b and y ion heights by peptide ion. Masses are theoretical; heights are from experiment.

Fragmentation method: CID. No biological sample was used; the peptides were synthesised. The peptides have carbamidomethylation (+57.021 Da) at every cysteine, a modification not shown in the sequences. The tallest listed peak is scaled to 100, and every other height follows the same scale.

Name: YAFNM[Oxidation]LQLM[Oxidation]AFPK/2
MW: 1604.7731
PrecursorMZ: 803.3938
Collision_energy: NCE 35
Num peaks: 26
235.108 2 b2
244.166 36 y2
382.176 4 b3
391.234 27 y3
462.271 24 y4
482.270 1 y8^2
496.219 9 b4
555.788 4 y9^2
609.307 37 y5
612.809 23 y10^2
643.254 12 b5
686.344 68 y11^2
722.391 69 y6
756.339 13 b6
850.449 64 y7
884.397 17 b7
963.533 54 y8
997.481 19 b8
1110.569 32 y9
1144.517 15 b9
1215.554 29 b10
1224.612 41 y10
1362.622 100 b11
1371.680 7 y11
1442.717 1 y12
1459.675 2 b12

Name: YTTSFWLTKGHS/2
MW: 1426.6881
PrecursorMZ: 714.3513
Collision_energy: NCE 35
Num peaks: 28
243.109 2 y2
265.118 7 b2
300.130 7 y3
321.682 1 y6^2
366.166 1 b3
414.722 1 y7^2
428.225 9 y4
453.198 2 b4
488.256 4 y8^2
529.273 27 y5
531.772 7 y9^2
564.790 40 b9^2
582.296 51 y10^2
593.301 1 b10^2
600.266 6 b5
632.820 17 y11^2
642.357 31 y6
661.830 100 b11^2
786.346 4 b6
828.436 53 y7
899.430 5 b7
975.505 20 y8
1000.477 2 b8
1062.537 13 y9
1128.572 7 b9
1163.584 16 y10
1185.594 9 b10
1264.632 1 y11

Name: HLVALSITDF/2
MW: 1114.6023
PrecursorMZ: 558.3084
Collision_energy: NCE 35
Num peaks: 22
166.086 16 y1
251.150 2 b2
267.674 1 b5^2
281.113 41 y2
311.190 1 b6^2
350.219 5 b3
367.732 26 b7^2
382.161 56 y3
418.255 24 b8^2
421.256 8 b4
475.769 39 b9^2
495.245 15 y4
534.340 100 b5
582.277 60 y5
621.372 27 b6
695.361 6 y6
734.456 83 b7
766.398 6 y7
835.504 71 b8
865.467 1 y8
950.531 100 b9
978.551 1 y9

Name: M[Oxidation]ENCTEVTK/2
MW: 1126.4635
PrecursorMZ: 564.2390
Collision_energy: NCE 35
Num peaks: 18
248.160 31 y2
277.085 17 b2
289.163 1 y5^2
347.229 29 y3
369.179 1 y6^2
391.128 12 b3
426.200 6 y7^2
476.271 41 y4
490.721 3 y8^2
551.159 10 b4
577.319 22 y5
652.207 3 b5
737.350 36 y6
781.249 13 b6
851.393 100 y7
880.318 15 b7
980.435 10 y8
981.365 13 b8

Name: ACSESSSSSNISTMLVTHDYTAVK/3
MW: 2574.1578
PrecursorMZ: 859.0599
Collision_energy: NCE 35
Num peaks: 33
317.218 2 y3
319.107 2 b3
417.211 2 y7^2
418.266 1 y4
448.150 7 b4
467.735 2 y8^2
517.269 5 y9^2
535.182 3 b5
573.811 2 y10^2
581.329 5 y5
622.214 6 b6
639.332 1 y11^2
696.356 3 y6
709.246 3 b7
733.371 8 y13^2
833.415 6 y7
883.310 2 b9
890.451 33 y16^2
934.463 60 y8
940.412 1 b18^2
977.483 96 y18^2
997.353 1 b10
997.925 1 b19^2
1020.999 100 y19^2
1033.531 5 y9
1079.457 2 b20^2
1110.437 2 b11
1129.981 12 b21^2
1146.615 3 y10
1215.033 4 b23^2
1378.703 1 y12
1465.736 2 y13
1578.820 1 y14

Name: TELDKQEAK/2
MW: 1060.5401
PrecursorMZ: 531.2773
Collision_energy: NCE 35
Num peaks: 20
218.150 42 y2
231.098 48 b2
294.155 1 b5^2
302.177 5 y5^2
344.182 9 b3
347.193 8 y3
358.185 5 b6^2
416.232 100 y7^2
422.706 3 b7^2
458.225 38 b8^2
459.209 36 b4
475.251 33 y4
480.753 28 y8^2
587.304 8 b5
603.346 35 y5
715.362 15 b6
718.373 41 y6
831.457 95 y7
844.405 67 b7
915.442 23 b8

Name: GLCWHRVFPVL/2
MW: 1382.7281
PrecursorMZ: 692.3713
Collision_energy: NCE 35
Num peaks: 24
231.170 2 y2
328.223 36 y3
331.143 5 b3
434.264 1 y7^2
455.229 4 b7^2
475.292 18 y4
517.223 3 b4
527.303 16 y8^2
528.763 18 b8^2
574.360 8 y5
577.290 41 b9^2
607.319 27 y9^2
626.824 57 b10^2
654.282 21 b5
663.861 29 y10^2
730.461 20 y6
810.383 9 b6
867.520 22 y7
909.451 28 b7
1053.599 14 y8
1056.520 100 b8
1153.572 1 b9
1213.630 2 y9
1252.641 1 b10